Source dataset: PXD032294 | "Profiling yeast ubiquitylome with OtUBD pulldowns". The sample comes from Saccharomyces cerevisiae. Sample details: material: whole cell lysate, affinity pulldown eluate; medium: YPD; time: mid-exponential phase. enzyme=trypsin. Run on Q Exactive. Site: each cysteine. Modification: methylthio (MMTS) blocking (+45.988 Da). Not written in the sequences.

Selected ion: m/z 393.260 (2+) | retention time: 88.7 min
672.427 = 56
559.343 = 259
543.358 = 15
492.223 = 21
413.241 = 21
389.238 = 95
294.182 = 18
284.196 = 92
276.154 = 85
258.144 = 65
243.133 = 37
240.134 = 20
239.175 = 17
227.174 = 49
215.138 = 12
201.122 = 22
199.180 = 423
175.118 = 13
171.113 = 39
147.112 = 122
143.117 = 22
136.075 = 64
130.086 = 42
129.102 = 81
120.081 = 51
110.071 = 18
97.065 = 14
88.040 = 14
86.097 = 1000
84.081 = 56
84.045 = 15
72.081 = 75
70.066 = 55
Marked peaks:
147.11 → y(1) +K
276.15 → y(2) +E
389.24 → y(3) +L
559.34 → y(5) +GI
672.43 → y(6) +I
227.17 → b(2) +LI
284.20 → b(3) +G
129.10 → y(1)-H2O
130.09 → y(1)-NH3
258.14 → y(2)-H2O
199.18 → a(2)
143.12 → IG-CO internal
171.11 → IG internal
215.14 → LE-CO internal
243.13 → LE internal
413.24 → GILE internal
84.05 → imm E-H2O
84.08 → imm K-NH3
86.10 → imm L/I
Potential peptides:
  LIGILEK (99%)
Modifications: none
Matched intensity: 86%
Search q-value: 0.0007
Protein match: Superkiller protein 3 (SKI3, P17883)
Residues: 1162-1168
Protein's organism: Saccharomyces cerevisiae
Precursor neutral mass: 784.505 Da